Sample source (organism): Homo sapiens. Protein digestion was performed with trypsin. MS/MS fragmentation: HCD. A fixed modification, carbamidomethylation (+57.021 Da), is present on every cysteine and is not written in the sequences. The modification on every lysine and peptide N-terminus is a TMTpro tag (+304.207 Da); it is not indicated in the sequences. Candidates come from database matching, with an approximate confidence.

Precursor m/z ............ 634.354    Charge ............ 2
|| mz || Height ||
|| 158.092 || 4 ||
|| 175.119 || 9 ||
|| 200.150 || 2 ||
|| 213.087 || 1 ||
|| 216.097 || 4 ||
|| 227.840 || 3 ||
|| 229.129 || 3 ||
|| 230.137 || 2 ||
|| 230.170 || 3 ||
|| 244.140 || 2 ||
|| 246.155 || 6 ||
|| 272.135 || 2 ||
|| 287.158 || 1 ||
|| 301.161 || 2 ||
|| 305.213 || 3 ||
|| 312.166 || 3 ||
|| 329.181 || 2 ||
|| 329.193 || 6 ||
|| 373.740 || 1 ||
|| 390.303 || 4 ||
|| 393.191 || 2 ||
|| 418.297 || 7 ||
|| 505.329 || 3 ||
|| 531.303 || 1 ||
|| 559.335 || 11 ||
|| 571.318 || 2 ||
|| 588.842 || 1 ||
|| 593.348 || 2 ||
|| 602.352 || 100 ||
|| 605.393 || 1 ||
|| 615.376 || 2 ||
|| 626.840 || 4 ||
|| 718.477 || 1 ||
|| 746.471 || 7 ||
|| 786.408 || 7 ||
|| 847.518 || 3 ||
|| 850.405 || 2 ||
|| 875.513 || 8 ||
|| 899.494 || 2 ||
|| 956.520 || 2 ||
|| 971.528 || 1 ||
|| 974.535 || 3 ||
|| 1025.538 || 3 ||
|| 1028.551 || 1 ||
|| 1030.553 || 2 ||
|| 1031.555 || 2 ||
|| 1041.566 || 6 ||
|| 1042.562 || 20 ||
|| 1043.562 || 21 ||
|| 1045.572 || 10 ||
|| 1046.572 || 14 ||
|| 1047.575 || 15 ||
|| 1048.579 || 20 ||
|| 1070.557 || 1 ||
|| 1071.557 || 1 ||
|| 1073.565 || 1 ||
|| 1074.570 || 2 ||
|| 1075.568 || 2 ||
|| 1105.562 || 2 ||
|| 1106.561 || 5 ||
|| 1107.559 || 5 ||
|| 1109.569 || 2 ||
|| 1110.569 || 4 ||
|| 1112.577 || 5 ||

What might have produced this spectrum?
ISQLEM(+15.99)AR
Assignment confidence: secure
Other contenders: none

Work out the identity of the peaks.
158.092: y1-NH3
175.119: y1
229.129: y2-NH3
246.155: y2
305.213: tag ion
329.193: y3-CH4SO
390.303: a1
393.191: y3
418.297: b1
505.329: b2
571.318: y5-CH4SO
602.352: p-CH4SO^2
605.393: a3
615.376: b3-H2O
718.477: a4
746.471: b4
786.408: y7-CH4SO
847.518: a5
850.405: y7
875.513: b5
1075.568: b7-H2O

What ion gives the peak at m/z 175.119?
The signal at m/z 175.119 is annotated y1: the last residue (R), charge 1+.

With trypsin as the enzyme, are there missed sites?
Zero.

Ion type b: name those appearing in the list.
b1, b2, b4 and b5.

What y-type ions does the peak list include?
y1, y2, y3 and y7.